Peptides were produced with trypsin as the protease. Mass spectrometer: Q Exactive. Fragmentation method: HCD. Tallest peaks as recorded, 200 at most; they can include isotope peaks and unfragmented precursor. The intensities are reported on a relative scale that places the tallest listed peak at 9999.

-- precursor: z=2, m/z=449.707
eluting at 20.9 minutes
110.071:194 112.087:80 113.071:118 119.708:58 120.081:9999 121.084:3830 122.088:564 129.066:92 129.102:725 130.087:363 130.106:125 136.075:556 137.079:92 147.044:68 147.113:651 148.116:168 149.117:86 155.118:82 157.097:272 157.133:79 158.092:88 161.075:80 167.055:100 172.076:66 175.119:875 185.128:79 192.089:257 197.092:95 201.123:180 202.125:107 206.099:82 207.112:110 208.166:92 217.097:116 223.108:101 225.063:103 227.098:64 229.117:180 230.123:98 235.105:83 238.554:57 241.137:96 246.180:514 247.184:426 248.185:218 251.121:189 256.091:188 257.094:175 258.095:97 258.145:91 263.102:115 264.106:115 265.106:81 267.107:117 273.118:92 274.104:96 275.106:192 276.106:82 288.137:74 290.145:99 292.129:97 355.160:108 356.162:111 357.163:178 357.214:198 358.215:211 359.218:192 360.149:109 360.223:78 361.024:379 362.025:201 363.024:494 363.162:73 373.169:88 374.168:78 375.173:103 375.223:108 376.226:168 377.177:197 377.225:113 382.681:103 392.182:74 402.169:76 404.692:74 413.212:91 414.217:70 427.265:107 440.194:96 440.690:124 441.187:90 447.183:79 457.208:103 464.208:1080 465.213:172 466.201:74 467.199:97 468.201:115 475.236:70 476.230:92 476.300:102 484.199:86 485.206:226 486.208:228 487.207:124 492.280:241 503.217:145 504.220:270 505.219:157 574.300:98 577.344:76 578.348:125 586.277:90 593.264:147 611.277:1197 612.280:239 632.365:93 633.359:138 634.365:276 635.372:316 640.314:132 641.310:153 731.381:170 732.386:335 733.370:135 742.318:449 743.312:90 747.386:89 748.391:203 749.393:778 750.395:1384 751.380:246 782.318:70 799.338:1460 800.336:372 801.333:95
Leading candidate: VGMFSSDR
Est. probability: 99%
Formula: C37H59N11O13S
Share of listed intensity explained: 45%
Backbone bonds with an ion: 7 of 7
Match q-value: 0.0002
Order taken from the database: none
Peak assignments:
- y1 +R, 175.119
- y2 +D, 290.145
- y3 +S, 377.177
- y4 +S, 464.208
- y5 +F, 611.277
- y6 +M, 742.318
- y7 +G, 799.338
- b2 +VG, 157.097
- b3 +M, 288.137
- y1-NH3, 158.092
- y2-NH3, 273.118
- y3-NH3, 360.149
- y4-NH3, 447.183
- y5-H2O, 593.264
- y7-NH3, 782.318
- a2, 129.102
- FS-CO internal, 207.112
- FS-H2O internal, 217.097
- FS internal, 235.105
- imm. R-NH3, 112.087
- imm. F, 120.081
- a2 13C, 130.106
- y4 13C, 465.213
- y5 13C, 612.280
- y7 13C, 800.336
- y7 13C2, 801.333